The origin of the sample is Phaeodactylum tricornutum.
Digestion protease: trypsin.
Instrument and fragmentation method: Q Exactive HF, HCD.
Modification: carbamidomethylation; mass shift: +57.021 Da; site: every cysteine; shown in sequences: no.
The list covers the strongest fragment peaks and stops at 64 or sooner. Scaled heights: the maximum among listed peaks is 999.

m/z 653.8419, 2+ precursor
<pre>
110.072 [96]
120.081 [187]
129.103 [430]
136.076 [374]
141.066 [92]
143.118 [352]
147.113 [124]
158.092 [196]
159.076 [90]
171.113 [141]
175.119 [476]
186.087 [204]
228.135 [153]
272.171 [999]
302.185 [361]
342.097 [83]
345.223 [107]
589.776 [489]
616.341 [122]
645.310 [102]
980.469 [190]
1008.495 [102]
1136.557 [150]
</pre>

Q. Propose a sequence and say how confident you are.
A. AVGVSNYGVDAVR, firm

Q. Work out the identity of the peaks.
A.
mz,ion
175.12,y1
345.22,y3
616.34,y6
980.47,y9
1136.56,y11
171.11,b2
228.14,b3
158.09,y1-NH3
143.12,a2
136.08,Y immonium

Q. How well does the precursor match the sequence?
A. The m/z should be 653.8411 in theory, so the error is +1.2 ppm.